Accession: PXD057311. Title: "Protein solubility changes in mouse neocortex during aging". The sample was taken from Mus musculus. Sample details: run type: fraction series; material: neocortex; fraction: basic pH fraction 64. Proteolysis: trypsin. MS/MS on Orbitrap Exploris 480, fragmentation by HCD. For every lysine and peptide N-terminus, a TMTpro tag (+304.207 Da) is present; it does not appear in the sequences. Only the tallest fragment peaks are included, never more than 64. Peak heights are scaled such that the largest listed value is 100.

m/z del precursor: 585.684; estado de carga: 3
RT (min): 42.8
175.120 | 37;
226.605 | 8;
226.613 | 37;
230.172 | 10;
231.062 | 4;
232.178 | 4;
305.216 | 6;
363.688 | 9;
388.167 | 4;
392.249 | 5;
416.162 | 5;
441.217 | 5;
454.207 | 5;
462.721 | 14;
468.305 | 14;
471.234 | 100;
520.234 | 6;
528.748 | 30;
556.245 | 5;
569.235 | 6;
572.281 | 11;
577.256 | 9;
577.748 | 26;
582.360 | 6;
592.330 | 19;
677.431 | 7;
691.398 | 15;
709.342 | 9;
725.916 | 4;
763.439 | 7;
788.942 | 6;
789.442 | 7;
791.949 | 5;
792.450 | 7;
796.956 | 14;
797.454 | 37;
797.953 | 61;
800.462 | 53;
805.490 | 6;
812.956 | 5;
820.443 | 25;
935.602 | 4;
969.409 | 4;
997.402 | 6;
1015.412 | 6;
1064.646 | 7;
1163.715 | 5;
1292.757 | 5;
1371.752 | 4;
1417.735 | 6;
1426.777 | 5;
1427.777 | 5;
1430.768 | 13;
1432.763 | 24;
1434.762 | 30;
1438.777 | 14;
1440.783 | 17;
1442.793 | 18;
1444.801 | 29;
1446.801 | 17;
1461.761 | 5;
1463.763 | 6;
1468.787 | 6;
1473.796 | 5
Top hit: SAEVELQSKR (prob. 0.99)
Calculated monoisotopic mass: 1754.0183 Da
Bond coverage: 6 of 9
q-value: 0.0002
Order taken from the database: L6-K9
Explained peaks:
ion	m/z
y(1)	175.120
intact tag	305.216
b(1)	392.249
y(5)++	468.305
y(7)++	582.360
b(3)	592.330
y(3)-NH3	677.431
b(4)	691.398
a(5)	792.450
y(4)-NH3	805.490
b(5)	820.443
y(5)	935.602
y(6)	1064.646
y(7)	1163.715
y(8)	1292.757